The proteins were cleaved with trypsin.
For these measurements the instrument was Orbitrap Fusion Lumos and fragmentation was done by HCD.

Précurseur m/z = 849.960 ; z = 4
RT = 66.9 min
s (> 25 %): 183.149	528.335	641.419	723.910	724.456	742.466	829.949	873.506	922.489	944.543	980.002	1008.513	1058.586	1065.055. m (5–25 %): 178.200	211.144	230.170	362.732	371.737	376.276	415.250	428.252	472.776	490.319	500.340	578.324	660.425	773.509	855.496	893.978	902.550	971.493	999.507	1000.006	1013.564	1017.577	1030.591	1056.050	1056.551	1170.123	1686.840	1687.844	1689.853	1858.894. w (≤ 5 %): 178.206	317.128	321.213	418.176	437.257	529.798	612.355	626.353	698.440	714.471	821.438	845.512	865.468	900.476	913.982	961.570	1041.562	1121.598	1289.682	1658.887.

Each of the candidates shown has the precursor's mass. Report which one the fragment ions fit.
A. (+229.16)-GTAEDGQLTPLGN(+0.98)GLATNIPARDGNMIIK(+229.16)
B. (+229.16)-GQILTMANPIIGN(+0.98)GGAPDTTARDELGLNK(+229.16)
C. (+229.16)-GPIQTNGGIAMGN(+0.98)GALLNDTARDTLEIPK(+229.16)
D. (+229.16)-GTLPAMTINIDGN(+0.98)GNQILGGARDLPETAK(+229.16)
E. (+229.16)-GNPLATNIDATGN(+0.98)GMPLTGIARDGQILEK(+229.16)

B.

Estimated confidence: 0.99
Annotated peaks: PI-CO internal at 183.149, PI internal at 211.144, whole tag at 230.170, MAN internal at 317.128, y1 at 376.276, b2 at 415.250, TMAN internal at 418.176, y2 at 490.319, a3 at 500.340, b3 at 528.335, b4 at 641.419, y4 at 660.425, a5 at 714.471, y11^2 at 723.910, b5-H2O at 724.456, b5 at 742.466, y5 at 773.509, y13-NH3^2 at 821.438, y13^2 at 829.949, a6 at 845.512, b6-H2O at 855.496, y14^2 at 865.468, b6 at 873.506, y15^2 at 893.978, y6 at 902.550, y16-NH3^2 at 913.982, y16^2 at 922.489, b7 at 944.543, y17-NH3^2 at 971.493, y17^2 at 980.002, y18-H2O^2 at 999.507, y18-NH3^2 at 1000.006, y18^2 at 1008.513, y7 at 1017.577, a8 at 1030.591, b8-NH3 at 1041.562, y19-H2O^2 at 1056.050, y19-NH3^2 at 1056.551, b8 at 1058.586, y19^2 at 1065.055, y20^2 at 1121.598, y21^2 at 1170.123, y13 at 1658.887